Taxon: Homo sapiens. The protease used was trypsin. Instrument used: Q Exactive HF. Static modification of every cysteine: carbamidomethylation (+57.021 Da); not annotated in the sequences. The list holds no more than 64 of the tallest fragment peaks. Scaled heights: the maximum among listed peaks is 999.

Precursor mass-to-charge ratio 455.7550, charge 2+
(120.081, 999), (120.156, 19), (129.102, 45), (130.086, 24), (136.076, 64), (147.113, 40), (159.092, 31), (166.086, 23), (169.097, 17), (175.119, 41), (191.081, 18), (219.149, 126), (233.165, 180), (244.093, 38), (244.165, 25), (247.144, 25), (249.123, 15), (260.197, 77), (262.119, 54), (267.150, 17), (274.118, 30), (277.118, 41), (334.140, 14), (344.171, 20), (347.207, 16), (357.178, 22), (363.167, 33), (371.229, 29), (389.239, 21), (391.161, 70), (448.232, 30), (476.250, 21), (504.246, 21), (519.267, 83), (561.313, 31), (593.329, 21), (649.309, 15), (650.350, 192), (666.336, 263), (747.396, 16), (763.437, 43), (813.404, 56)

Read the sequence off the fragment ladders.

In neutral form, the 2+ precursor at m/z 455.7550 has a mass of 909.495 Da.

y ladder (C-terminus first), start = water + proton (19.018):
y1 147.113: +128.095 = K
y2 260.197: +113.084 = L/I
y3 389.239: +129.042 = E
y5 593.329: +204.090 = possibly F + G (order not shown)
y6 650.350: +57.021 = G
y7 763.437: +113.087 = L/I
From the final y ion to the whole peptide (MH+): 147.07 = F

Partial sequence: FLG{204.090}ELK. Leu and Ile weigh the same, so both are written L.

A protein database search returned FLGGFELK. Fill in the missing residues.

The gap of 204.090 is GF, calculated 204.090.
Peptide mass: 909.496 Da (calculated).

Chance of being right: 0.99
Peak identities:
| m/z | ion |
|---|---|
| 120.081 | Imm-F |
| 129.102 | y1-H2O |
| 130.086 | y1-NH3 |
| 147.113 | y1 |
| 233.165 | a2 |
| 249.123 | int(FE-CO) |
| 260.197 | y2 |
| 262.119 | int(GGF) |
| 277.118 | int(FE) |
| 334.140 | int(GFE) |
| 371.229 | y3-H2O |
| 389.239 | y3 |
| 391.161 | int(GGFE) |
| 593.329 | y5 |
| 650.350 | y6 |
| 763.437 | y7 |